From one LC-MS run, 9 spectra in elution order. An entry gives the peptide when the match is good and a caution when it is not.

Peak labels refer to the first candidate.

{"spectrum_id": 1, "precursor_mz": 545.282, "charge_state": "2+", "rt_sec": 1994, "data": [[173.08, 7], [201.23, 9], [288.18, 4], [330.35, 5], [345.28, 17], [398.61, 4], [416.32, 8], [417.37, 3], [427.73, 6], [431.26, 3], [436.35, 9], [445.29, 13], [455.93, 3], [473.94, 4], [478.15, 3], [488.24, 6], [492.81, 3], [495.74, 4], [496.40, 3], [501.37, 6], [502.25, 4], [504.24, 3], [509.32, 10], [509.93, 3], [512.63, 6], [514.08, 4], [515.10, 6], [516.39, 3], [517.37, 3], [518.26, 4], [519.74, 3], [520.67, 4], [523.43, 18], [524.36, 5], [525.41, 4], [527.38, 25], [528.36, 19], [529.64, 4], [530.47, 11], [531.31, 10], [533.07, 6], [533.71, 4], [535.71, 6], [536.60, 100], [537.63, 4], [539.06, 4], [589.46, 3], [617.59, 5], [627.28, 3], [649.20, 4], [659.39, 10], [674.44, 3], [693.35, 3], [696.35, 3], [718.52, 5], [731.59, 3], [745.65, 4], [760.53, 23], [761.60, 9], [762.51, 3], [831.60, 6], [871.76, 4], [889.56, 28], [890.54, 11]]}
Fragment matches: {"prec-H2O++": 536.60, "y(8)": 889.56, "y(7)": 760.53, "y(3)": 345.28, "y(8)++": 445.29, "y(5)": 530.47, "y(8) isotope": 890.54, "y(6)": 659.39, "y(8)-H2O++": 436.35, "b(2)": 201.23, "y(7) isotope": 761.60, "y(4)": 416.32, "b(4)": 431.26, "b(6)": 674.44}
Candidate sequences: {"SLETENAGLR": "95%"}
Modified residues: none; Calculated mass: 1088.5462 Da; Share of listed intensity explained: 49%; Precursor neutral mass: 1088.549 Da

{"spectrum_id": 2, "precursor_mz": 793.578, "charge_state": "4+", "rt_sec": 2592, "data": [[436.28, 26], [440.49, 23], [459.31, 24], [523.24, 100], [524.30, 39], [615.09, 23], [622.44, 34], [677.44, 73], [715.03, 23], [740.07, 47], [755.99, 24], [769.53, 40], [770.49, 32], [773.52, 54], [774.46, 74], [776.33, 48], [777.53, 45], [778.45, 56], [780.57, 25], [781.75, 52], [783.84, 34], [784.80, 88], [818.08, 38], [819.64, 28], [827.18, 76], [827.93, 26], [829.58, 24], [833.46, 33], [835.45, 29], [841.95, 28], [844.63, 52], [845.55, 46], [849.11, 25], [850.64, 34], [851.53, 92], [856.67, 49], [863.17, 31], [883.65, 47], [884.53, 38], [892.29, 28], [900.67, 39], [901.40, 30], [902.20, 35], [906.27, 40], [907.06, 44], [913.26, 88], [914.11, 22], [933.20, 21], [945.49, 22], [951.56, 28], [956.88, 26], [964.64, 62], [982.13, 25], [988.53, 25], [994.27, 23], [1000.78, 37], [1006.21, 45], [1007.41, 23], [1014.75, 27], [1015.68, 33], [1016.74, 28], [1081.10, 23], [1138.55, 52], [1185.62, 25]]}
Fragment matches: {"y(4)": 523.24, "b(16)++": 827.18, "b(18)++": 964.64, "b(14)++": 740.07, "y(6)": 769.53, "y(4) isotope": 524.30, "b(17)++": 900.67, "y(5)": 622.44, "b(19)++": 1014.75, "y(3)": 436.28}
Candidate sequences: {"GHNDGEDSLTHTDVSSFQTMDQM[Oxidation]VSNM[Oxidation]R": "70%", "GHNDGEDSLTHTDVSSFQTM[Oxidation]DQMVSNM[Oxidation]R": "15%"}
Precursor neutral mass: 3170.283 Da

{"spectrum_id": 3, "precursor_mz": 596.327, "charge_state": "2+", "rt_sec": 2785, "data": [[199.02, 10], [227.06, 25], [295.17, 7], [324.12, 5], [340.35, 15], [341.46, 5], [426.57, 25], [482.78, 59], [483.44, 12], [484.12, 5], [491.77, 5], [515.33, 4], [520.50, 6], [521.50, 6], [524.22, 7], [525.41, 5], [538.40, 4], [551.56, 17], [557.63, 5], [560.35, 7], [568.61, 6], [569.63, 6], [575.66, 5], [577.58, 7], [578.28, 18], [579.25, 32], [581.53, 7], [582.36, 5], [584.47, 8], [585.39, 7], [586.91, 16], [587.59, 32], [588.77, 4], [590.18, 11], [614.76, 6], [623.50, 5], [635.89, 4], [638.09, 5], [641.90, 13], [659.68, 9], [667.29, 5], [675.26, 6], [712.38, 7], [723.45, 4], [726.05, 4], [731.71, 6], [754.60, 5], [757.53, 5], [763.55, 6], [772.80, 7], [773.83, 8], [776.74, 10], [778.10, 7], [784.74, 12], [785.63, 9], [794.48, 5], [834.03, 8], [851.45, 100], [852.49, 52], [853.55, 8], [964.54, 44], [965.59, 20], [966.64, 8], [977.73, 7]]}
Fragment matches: none
Candidate sequences: not identified
Precursor neutral mass: 1190.639 Da

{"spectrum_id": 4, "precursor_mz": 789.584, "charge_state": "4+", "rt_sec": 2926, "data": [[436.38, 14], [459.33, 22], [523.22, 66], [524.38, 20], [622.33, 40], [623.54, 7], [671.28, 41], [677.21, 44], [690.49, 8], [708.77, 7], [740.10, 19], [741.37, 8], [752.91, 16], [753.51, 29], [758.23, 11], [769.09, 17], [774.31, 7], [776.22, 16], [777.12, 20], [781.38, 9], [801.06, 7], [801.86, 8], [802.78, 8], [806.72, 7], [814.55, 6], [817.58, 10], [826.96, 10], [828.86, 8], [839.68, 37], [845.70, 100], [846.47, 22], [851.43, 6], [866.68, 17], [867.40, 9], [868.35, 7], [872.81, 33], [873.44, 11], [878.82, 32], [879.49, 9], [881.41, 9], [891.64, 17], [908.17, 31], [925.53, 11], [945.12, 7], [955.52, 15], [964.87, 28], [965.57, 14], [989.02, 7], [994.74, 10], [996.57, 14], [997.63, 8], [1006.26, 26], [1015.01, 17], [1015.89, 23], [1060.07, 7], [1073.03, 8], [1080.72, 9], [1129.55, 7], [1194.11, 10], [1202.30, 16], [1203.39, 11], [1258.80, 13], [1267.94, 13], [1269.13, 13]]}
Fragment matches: {"b(23)+++": 845.70, "y(4)": 523.22, "b(19)+++": 677.21, "y(5)": 622.33, "y(14)++": 839.68, "b(24)+++": 878.82, "y(6)": 753.51, "b(18)++": 964.87, "y(4) isotope": 524.38, "b(14)++": 740.10, "b(19)++": 1015.01, "b(22)++": 1202.30, "b(18)-H2O++": 955.52, "y(3)": 436.38, "y(8)": 996.57, "b(23)++": 1267.94, "b(9)": 925.53, "b(16)++": 826.96, "b(27)+++": 994.74, "y(7)": 881.41, "b(20)++": 1080.72, "y(8) isotope": 997.63, "b(13)++": 690.49, "b(22)+++": 801.86, "b(15)-H2O++": 774.31}
Candidate sequences: {"GHNDGEDSLTHTDVSSFQTMDQMVSNM[Oxidation]R": "99%"}
Modified residues: oxidation on M27; Calculated mass: 3154.3026 Da; Share of listed intensity explained: 52%; Precursor neutral mass: 3154.307 Da

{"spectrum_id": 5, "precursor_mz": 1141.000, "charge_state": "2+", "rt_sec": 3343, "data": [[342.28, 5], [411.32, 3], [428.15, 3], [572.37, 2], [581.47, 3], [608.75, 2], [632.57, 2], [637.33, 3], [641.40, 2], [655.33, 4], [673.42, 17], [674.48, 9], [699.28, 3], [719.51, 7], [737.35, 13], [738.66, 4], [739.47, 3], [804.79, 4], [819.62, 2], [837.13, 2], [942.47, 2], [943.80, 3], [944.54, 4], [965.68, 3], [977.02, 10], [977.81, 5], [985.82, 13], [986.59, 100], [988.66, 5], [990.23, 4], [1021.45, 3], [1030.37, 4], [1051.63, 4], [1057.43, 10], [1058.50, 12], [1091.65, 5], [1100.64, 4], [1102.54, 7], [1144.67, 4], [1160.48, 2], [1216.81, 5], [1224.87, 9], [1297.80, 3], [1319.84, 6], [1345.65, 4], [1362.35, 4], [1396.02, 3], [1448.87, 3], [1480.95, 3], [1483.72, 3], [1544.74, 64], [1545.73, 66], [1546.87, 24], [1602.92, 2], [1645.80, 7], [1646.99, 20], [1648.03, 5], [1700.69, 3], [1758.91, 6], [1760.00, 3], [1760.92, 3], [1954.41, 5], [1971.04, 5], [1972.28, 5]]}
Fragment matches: {"y(13) isotope": 1545.73, "y(13)": 1544.74, "b(6)": 737.35, "y(17)++": 985.82, "y(9)": 1057.43, "y(17)-H2O++": 977.02, "y(14)": 1645.80, "b(6)-H2O": 719.51, "y(15)": 1758.91, "y(17)": 1971.04, "b(8)-H2O": 944.54, "y(15) isotope": 1760.00, "y(5)": 581.47, "y(3)": 411.32, "b(14)": 1700.69, "y(8)": 942.47}
Candidate sequences: {"YM[Oxidation]PDLTPQYVDDMDGLYTK": "99%"}
Modified residues: oxidation on M2; Calculated mass: 2279.9966 Da; Share of listed intensity explained: 39%; Precursor neutral mass: 2279.985 Da

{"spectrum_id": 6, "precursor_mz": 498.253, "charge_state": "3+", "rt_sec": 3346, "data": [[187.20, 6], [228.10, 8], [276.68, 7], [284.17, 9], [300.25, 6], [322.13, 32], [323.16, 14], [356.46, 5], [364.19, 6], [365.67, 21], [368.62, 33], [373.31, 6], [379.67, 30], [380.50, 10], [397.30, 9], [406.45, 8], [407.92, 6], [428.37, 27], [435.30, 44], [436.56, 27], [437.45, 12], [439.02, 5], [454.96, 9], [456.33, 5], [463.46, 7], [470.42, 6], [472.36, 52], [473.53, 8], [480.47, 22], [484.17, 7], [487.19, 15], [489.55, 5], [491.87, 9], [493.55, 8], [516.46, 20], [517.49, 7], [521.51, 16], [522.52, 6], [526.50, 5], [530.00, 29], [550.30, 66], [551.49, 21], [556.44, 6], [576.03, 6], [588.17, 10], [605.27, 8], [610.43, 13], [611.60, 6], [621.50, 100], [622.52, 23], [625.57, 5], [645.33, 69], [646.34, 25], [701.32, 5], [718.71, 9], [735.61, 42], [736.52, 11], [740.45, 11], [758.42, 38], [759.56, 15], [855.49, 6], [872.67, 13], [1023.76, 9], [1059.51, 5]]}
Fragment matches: none
Candidate sequences: unidentified
Precursor neutral mass: 1491.737 Da

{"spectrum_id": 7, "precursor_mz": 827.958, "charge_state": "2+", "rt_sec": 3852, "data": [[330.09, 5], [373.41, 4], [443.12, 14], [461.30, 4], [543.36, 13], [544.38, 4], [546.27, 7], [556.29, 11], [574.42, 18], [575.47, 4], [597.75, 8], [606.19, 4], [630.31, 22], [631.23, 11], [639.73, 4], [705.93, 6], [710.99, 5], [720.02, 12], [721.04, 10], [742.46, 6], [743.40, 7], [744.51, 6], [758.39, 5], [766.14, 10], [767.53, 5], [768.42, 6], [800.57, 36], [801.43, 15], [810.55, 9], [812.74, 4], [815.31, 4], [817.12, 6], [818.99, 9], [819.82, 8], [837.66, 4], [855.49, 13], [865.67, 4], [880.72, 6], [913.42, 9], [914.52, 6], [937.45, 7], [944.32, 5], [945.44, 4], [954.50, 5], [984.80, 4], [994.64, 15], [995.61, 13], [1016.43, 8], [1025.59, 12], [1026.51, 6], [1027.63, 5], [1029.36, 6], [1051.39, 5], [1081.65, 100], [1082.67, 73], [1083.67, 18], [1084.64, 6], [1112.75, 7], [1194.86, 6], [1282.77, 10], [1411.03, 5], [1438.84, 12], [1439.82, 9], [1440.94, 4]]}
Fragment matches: {"b(8)": 800.57, "b(6)": 630.31, "b(8) isotope": 801.43, "y(8)": 855.49, "y(10)": 1025.59, "b(6) isotope": 631.23, "b(13)": 1282.77, "b(9)": 913.42, "prec-H2O++": 818.99, "y(9)-NH3": 937.45, "b(9) isotope": 914.52, "y(10) isotope": 1026.51, "y(7)": 742.46, "y(14)++": 705.93, "y(9)": 954.50}
Candidate sequences: {"MIASQVAVINLAAEPK": "85%"}
Modified residues: none; Calculated mass: 1653.9124 Da; Share of listed intensity explained: 25%; Precursor neutral mass: 1653.901 Da

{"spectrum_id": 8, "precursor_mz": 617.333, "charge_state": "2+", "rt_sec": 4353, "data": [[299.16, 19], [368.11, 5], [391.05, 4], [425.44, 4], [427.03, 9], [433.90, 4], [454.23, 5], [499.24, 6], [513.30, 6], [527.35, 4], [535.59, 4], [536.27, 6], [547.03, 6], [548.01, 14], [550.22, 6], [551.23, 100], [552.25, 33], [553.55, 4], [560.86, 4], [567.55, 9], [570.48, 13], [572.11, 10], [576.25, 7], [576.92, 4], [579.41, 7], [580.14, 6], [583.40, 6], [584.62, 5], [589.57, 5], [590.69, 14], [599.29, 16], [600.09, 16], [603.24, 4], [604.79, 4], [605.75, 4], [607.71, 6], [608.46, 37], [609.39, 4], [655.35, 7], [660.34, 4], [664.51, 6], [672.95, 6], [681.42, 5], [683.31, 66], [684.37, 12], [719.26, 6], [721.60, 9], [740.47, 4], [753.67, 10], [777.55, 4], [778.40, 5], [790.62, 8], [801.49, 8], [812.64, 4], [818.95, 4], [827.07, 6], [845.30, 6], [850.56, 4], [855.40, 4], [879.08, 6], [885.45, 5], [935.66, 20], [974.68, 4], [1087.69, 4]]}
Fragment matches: none
Candidate sequences: no reliable match
Precursor neutral mass: 1232.651 Da

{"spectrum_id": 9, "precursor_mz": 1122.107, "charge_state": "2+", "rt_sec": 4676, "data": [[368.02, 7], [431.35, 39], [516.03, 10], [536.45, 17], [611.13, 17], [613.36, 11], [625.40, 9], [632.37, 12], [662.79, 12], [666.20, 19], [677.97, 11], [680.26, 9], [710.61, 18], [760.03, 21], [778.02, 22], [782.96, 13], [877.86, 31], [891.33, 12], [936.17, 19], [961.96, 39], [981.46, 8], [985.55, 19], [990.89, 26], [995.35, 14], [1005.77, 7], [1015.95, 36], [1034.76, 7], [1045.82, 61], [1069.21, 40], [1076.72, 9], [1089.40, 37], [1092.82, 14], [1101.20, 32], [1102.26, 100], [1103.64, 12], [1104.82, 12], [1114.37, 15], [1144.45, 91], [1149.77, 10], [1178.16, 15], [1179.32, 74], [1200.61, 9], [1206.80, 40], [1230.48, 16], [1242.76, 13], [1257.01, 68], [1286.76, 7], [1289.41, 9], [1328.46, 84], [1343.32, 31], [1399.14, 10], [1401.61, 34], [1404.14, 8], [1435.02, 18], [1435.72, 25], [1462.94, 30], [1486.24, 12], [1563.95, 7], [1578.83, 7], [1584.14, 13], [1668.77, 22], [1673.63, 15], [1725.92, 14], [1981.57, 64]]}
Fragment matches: none
Candidate sequences: no peptide assigned
Precursor neutral mass: 2242.199 Da

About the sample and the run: organism=Homo sapiens. The digesting enzyme was trypsin. Mass spectrometer: LTQ Orbitrap Velos. Fragmentation method: CID. Fragments were measured at unit resolution, so match them within 0.5 m/z.